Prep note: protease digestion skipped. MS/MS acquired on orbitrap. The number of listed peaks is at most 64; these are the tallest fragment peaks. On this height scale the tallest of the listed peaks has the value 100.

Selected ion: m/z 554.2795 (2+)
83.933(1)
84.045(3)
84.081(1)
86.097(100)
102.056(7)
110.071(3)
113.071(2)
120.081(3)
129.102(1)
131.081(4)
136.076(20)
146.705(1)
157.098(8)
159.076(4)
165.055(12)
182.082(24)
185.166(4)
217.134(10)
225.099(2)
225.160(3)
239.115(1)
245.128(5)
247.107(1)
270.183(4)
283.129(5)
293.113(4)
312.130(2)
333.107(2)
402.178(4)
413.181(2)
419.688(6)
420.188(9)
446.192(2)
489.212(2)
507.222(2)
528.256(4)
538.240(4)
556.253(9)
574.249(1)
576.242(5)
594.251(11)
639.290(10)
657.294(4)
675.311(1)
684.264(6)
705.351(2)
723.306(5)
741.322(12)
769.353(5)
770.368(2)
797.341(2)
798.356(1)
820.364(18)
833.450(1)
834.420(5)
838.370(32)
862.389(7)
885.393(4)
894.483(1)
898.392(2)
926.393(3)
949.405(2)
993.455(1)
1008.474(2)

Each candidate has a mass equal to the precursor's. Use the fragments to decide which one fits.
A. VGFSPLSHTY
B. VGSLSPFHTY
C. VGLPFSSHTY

Answer: C

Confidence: almost certain, 99%
Matched peaks: imm L/I = 86.097 | imm H = 110.071 | imm F = 120.081 | a2 = 129.102 | imm Y = 136.076 | b2 = 157.098 | y1 = 182.082 | int PF-28 = 217.134 | int SH = 225.099 | int HT = 239.115 | int PF = 245.128 | b3 = 270.183 | y2 = 283.129 | int SSH = 312.130 | y3-18 = 402.178 | int SSHT = 413.181 | y7^2 = 419.688 | y3 = 420.188 | y4-18 = 489.212 | y4 = 507.222 | int PFSSH = 556.253 | y5-18 = 576.242 | y5 = 594.251 | y6-18 = 723.306 | y6 = 741.322 | y7-18 = 820.364 | y7 = 838.370 | y9 = 1008.474